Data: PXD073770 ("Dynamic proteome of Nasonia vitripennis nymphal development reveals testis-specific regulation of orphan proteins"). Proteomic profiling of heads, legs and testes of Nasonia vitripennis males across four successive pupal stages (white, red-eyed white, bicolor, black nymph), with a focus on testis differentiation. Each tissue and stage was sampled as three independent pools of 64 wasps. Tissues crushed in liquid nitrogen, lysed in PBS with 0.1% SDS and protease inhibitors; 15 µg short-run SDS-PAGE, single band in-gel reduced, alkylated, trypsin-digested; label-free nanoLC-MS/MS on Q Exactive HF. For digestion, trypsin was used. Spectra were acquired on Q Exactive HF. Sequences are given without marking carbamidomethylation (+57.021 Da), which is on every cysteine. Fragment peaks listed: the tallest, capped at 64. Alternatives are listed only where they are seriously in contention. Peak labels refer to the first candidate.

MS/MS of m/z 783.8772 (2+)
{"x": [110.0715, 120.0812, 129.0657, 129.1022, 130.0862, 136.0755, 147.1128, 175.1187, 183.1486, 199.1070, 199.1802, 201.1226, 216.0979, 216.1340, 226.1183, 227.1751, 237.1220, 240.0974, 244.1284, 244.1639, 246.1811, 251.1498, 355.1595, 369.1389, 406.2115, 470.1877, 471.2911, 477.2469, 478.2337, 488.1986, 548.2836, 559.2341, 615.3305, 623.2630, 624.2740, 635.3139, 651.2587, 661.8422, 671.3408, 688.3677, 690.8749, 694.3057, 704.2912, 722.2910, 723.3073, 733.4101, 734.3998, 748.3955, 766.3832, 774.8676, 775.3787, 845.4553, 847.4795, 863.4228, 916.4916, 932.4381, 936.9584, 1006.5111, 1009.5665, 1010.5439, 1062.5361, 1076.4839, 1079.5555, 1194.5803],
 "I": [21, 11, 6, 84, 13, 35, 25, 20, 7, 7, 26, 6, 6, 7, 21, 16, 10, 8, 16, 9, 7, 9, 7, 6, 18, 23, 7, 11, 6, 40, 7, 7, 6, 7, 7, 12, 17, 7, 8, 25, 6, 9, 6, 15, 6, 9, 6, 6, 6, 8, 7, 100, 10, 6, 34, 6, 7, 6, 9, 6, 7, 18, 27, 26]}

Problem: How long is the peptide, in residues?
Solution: Residues: 14.

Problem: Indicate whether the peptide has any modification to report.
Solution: Yes. Modification list: acetylation on the N-terminus.

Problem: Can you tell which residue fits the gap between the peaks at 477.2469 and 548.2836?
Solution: The residue mass of alanine (A) is 71.0371, which matches the gap of 71.0367.

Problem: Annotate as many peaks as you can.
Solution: 129.1022 y1-H2O, 130.0862 y1-NH3, 136.0755 imm(Y), 147.1128 y1, 201.1226 LS internal, 216.1340 DK-CO internal, 244.1284 DK internal, 246.1811 y2, 355.1595 b3-H2O, 406.2115 y3, 470.1877 b4-H2O, 477.2469 y4, 488.1986 b4, 548.2836 y5, 623.2630 a5, 635.3139 y6, 651.2587 b5, 661.8422 y12++, 704.2912 b6-H2O, 748.3955 y7, 774.8676 parent-H2O++, 845.4553 y8, 916.4916 y9, 932.4381 b8, 1062.5361 y10-NH3, 1079.5555 y10, 1194.5803 y11

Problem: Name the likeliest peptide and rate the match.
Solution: (ac)-SDKDYAPLSAACVK
How sure: confident, 99%

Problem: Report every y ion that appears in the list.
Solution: y1, y2, y3, y4, y5, y6, y7, y8, y9, y10, y11 and y12.

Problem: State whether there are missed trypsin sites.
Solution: Cleavage did not occur after K3; the total is 1.